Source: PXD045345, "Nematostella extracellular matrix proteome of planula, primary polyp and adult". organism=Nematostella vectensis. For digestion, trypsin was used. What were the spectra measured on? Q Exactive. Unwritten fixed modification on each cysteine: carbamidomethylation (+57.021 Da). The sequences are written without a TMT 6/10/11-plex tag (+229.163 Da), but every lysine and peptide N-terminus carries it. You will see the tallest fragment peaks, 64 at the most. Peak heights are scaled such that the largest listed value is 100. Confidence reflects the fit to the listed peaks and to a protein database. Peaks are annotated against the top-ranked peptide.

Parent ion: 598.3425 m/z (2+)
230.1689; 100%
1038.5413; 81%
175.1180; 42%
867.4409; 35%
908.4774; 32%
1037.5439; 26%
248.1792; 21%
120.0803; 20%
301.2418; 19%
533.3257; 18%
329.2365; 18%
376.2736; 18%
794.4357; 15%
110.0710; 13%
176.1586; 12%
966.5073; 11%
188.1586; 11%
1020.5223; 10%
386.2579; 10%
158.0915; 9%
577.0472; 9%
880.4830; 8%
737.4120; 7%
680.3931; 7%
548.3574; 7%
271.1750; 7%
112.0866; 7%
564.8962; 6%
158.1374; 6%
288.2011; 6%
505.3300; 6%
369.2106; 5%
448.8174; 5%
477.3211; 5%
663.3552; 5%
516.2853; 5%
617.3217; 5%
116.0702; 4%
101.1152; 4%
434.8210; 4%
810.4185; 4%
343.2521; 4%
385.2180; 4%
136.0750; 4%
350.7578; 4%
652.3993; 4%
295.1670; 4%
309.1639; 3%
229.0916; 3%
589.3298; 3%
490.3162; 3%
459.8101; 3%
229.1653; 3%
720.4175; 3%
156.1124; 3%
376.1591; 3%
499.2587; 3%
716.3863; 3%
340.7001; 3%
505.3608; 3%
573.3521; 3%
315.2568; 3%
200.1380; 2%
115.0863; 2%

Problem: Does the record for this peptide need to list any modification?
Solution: Modifications to report: none.

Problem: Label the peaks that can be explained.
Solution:
  112.09 imm. R-NH3
  120.08 imm. F
  158.09 y1-NH3
  175.12 y1
  229.09 int GGN
  230.17 intact tag
  271.18 y2-NH3
  288.20 y2
  301.24 a1
  329.24 b1
  376.16 int FGGN
  385.22 y3-NH3
  386.26 b2
  499.26 y5-NH3
  505.33 a3
  516.29 y5
  533.33 b3
  589.33 prec-H2O++
  652.40 a4
  663.36 y6
  680.39 b4
  737.41 b5
  794.44 b6
  810.42 y7
  867.44 y8
  880.48 a7
  908.48 b7

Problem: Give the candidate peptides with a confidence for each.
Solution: {"VGFFGGNIR": "very strong"}

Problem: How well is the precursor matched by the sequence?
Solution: Computed m/z 598.3429, giving -0.7 ppm error.

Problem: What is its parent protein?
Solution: Long-chain-fatty-acid--CoA ligase (NEMVEDRAFT_v1g239941, A7RQC0), residues 329 to 337.